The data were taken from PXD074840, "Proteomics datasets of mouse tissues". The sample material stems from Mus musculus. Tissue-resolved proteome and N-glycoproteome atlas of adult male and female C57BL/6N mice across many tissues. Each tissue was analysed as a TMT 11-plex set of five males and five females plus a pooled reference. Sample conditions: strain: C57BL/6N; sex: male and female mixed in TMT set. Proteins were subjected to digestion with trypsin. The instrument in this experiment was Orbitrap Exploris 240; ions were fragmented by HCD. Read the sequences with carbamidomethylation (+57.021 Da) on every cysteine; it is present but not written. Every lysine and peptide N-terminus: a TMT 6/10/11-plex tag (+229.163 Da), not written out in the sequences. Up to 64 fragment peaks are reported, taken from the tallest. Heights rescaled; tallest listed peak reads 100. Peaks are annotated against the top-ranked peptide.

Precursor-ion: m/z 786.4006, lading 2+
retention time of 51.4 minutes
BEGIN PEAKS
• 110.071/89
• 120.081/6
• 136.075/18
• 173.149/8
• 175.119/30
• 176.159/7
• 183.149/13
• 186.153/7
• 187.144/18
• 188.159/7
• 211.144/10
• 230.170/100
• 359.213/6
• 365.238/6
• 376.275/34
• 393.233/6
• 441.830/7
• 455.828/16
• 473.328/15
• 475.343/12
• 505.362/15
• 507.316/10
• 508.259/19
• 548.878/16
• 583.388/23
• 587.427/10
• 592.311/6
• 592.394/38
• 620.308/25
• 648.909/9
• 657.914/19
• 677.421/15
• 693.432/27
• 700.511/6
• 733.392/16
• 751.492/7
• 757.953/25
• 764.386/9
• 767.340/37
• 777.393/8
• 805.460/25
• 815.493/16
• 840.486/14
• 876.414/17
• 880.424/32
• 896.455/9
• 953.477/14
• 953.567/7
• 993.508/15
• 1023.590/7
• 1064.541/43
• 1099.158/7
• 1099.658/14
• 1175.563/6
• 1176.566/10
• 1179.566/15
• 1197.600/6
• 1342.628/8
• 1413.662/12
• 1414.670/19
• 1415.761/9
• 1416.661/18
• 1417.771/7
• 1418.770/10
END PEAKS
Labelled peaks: 175.119 = y1, 805.460 = y7, 1179.566 = y11, 393.233 = b1, 508.259 = b2, 767.340 = b5, 880.424 = b6, 993.508 = b7, 1064.541 = b8, 365.238 = a1, 777.393 = prec-H2O++, 136.075 = imm Y, 230.170 = tag ion
Peptide matches: {"YDGSDLIAMTTR": "99%"}
Modified residues: only the fixed ones
Chemical formula: C64[13C]4H111N16[15N]O23S
Calculated monoisotopic mass: 1570.7864 Da
Mass error: +0.2 ppm
Bonds covered: 7 of 11
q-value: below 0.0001
Protein: Low-density lipoprotein receptor-related protein 2 (Lrp2, A2ARV4)
Position in protein: 2622-2633
Probably co-isolated: SSSEIYGLMK (2+), giving 376.275 = y1, 507.316 = y2, 620.308 = b4, 677.421 = y4, 733.392 = b5, 840.486 = y5, 896.455 = b6, 953.477 = b7, 953.567 = y6, 1197.600 = b9